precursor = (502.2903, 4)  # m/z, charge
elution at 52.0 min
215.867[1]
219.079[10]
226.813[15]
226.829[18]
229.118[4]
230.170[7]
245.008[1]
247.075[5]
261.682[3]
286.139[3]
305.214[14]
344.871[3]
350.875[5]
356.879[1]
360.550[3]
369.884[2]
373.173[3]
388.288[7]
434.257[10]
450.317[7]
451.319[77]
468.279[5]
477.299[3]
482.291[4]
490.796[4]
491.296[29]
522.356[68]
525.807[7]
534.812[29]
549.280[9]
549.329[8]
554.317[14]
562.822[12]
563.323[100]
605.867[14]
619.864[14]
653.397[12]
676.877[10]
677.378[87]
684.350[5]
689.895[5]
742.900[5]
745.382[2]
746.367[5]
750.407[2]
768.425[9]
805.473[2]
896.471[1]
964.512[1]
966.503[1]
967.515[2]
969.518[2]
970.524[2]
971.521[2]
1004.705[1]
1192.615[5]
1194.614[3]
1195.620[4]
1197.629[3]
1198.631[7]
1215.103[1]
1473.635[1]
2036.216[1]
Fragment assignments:
219.079: internal-DM-28
229.118: internal-ID
247.075: internal-DM
261.682: y2^2
286.139: internal-GID
305.214: whole tag
373.173: internal-SGID
434.257: b1
451.319: y1
482.291: b3-18^2
491.296: b3^2
522.356: y2
525.807: b4-18^2
534.812: b4^2
549.280: b2
554.317: b5-18^2
563.323: b5^2
619.864: b6^2
653.397: y3
677.378: b7^2
742.900: b8^2
750.407: y4-18
768.425: y4
First choice: [+304.2071]-EDK[+304.2071]SGIDMAK[+304.2071] (99%)
PTMs: a TMTpro tag on the N-terminus, a TMTpro tag on K3 and a TMTpro tag on K10; Precursor error: -0.7 ppm; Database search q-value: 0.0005; Organism: Bdellovibrio bacteriovorus; Order not shown by the fragments: none

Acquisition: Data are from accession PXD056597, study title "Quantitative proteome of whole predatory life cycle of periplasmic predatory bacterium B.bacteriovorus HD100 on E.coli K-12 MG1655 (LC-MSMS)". The specimen is from Bdellovibrio bacteriovorus HD100. Experimental condition: strain: HD100 and K-12 MG1655; material: cell pellet; genotype: wild type; medium: Ca/HEPES buffer. Proteolysis was carried out with trypsin. MS instrument: Orbitrap Fusion Lumos.